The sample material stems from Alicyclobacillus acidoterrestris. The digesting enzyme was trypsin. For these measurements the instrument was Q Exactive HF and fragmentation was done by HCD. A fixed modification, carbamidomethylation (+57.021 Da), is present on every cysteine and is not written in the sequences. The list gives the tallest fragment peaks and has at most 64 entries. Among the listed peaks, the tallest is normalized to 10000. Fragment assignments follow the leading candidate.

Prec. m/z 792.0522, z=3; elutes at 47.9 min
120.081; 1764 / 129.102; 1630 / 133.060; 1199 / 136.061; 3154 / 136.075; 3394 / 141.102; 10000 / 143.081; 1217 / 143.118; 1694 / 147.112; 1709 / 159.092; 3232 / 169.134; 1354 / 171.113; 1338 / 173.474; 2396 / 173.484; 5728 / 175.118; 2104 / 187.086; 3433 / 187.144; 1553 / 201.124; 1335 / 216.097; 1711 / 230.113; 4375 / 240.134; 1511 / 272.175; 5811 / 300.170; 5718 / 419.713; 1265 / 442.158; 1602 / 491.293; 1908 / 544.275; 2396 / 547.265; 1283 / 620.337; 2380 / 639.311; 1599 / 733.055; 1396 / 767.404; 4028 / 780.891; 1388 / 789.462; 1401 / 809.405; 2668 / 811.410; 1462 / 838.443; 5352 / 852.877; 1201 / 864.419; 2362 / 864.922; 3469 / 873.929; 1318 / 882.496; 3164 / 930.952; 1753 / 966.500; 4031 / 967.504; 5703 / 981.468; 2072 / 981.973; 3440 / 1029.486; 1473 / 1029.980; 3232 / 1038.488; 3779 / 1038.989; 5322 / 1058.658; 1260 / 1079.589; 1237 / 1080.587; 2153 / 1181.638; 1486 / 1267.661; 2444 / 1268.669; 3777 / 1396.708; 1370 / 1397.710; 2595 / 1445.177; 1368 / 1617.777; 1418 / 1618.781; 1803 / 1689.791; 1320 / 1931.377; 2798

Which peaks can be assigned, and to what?
147.112 is y1+ +K | 491.293 is y4+ +TSR | 620.337 is y5+ +E | 767.404 is y6+ +F | 838.443 is y7+ +A | 966.500 is y8+ +Q | 1079.589 is y9+ +L | 1267.661 is y11+ +ST | 1396.708 is y12+ +E | 300.170 is b2+ +LW | 129.102 is y1-H2O+ | 864.419 is y15-NH3++ | 272.175 is a2+ | 120.081 is F immonium | 136.075 is Y immonium | 159.092 is W immonium | 864.922 is y15-NH3++ M+1 | 1268.669 is y11+ M+1

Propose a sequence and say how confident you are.
LWNTDQGYESTLQAFETSRK
Estimated confidence: probable

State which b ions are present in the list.
b2.

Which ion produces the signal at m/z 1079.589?
Ion y9+ is the peak at m/z 1079.589: the last 9 residues (LQAFETSRK), charge 1+.